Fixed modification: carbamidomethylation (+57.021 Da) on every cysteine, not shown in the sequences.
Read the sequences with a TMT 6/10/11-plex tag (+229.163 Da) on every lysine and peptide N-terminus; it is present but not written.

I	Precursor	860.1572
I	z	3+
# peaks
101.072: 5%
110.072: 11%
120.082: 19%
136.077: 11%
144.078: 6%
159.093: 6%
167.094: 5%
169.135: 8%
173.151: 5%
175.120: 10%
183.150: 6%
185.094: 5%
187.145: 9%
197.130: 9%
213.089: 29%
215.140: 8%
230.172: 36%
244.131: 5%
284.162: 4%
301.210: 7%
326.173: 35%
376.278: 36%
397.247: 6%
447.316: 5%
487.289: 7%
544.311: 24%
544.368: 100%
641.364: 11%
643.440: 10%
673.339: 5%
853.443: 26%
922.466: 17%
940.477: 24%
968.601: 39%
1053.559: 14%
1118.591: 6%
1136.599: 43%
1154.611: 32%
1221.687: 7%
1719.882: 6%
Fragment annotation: y3 544.368; b9-H2O 1136.599; y7 968.601; tag ion 230.172; y1 376.278; int LPD 326.173; b9 1154.611; int PD 213.089; b6 853.443; b7 940.477; b3 544.311; b7-H2O 922.466; b8 1053.559; b4 641.364; y4 643.440; int LT-CO 187.145; int VP 197.130; int LT 215.140; int VP-CO 169.135; b2 487.289; b1 301.210; imm(W) 159.093; y2 447.316; int PD-CO 185.094
Top candidate: AWGPPDSLTIETLPDLVPAK (99%)
PTMs: only the fixed ones
Theoretical neutral mass: 2577.4460 Da
Precursor error: +1.5 ppm
Intensity explained: 82%
Bonds covered: 13 of 19
Source protein: NADPH:quinone oxidoreductase (H16_A2377, Q0K949)
Residues: 8-27
Organism: Cupriavidus necator

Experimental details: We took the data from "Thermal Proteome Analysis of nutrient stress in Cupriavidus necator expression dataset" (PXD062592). The sample derives from Cupriavidus necator H16. Recorded for this sample: strain: H16; material: cells. Enzymatic digestion was performed using trypsin. MS used: Q Exactive. Where isotope peaks gave a fragment's charge, it was converted to its singly charged m/z.